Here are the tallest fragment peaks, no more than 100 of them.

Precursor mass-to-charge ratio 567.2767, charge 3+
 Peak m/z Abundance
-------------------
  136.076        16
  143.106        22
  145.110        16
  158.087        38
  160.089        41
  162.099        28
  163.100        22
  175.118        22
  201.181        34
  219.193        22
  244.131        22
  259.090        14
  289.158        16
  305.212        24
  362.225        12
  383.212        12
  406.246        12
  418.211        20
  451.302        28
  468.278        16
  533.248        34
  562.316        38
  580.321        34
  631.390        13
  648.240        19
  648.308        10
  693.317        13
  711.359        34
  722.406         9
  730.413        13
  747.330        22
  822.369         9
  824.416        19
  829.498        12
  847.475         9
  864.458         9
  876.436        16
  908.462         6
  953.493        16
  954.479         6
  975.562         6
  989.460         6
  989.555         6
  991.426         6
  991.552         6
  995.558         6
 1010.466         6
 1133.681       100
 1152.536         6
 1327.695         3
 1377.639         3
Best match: [iTRAQ8plex]-TSSMLEVDDEGGR (near certain)
Mods: an iTRAQ 8-plex tag on the N-terminus | Precursor mass error: +2.7 ppm | Explained intensity: 25% | Backbone bonds with an ion: 6 of 12 | Protein: Inositol 1,4,5-trisphosphate-gated calcium channel ITPR3 (ITPR3, Q14573) | Residues: 1041-1053 | Precursor neutral mass: 1698.808 Da | Order not shown by the fragments: T1-S3, L5-E6, V7-D9
Interpreted peaks:
175.118: y_1 +R
289.158: y_3 +GG
418.211: y_4 +E
747.330: y_7 +VDD
989.460: y_9 +LE
580.321: b_3 +[iTRAQ8plex]-TSS
711.359: b_4 +M
953.493: b_6 +LE
562.316: b_3-H2O
305.212: whole tag

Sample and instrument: The sample derives from Homo sapiens. Sample conditions: strain: Calu-3; material: cells. Proteins were digested with trypsin. Instrument | TripleTOF 5600.